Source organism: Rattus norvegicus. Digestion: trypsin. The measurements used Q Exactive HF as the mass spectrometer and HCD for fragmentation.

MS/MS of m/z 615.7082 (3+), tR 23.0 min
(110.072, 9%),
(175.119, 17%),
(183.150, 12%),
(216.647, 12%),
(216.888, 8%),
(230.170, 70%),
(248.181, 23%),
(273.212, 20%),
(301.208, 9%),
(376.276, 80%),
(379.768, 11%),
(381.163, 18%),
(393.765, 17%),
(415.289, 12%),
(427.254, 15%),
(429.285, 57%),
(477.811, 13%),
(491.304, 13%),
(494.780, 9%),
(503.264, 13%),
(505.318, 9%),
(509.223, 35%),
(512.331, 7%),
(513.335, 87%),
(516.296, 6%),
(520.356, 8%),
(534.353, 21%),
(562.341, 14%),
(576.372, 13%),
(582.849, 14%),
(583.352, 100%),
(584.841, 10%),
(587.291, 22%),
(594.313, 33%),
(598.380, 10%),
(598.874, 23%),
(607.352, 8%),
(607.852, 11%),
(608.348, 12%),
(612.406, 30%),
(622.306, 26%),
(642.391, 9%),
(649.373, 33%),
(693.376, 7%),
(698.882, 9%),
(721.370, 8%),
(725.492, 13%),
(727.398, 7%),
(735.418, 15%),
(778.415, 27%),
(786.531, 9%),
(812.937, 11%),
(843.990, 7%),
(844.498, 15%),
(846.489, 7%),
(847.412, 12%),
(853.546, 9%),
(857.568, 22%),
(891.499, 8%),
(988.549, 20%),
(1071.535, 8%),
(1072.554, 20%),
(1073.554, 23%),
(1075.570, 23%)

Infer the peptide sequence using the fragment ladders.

The precursor's neutral mass is 1844.103 Da, given m/z 615.7082 and charge 3+.

Reading from the C-terminal end, the y series starts at water plus a proton (19.018):
y1 376.276: +357.258 = K(+229.16)
y2 491.304: +115.028 = D
y3 562.341: +71.037 = A
y4 649.373: +87.032 = S
y5 778.415: +129.042 = E
y6 891.499: +113.084 = L/I
y7 988.549: +97.050 = P
The whole peptide (MH+) lies 856.56 above the last y ion, matching an unresolved gap

Series: b; read from: N-terminus; start: a proton (1.007):
b(n) 786.531: +785.524 = an unresolved gap
b(n) 857.568: +71.037 = A

That gives [gap 785.524]APLESADK[TMT6plex]; these steps do not settle the rest. Mass does not tell L from I, so L stands for either.

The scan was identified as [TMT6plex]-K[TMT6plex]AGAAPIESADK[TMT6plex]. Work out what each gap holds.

[TMT6plex]-K[TMT6plex]AGA weighs 785.517, for the gap of 785.524.
Total: 1844.098 Da calculated, 1844.103 Da from the precursor.

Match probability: 99%
Marked peaks:
mz,ion
230.170,intact tag
376.276,y1
393.765,b4 2+
429.285,b5 2+
477.811,b6 2+
491.304,y2
494.780,y7 2+
534.353,b7 2+
562.341,y3
598.874,b8 2+
642.391,b9 2+
649.373,y4
735.418,b11 2+
778.415,y5
786.531,b4
857.568,b5
891.499,y6
988.549,y7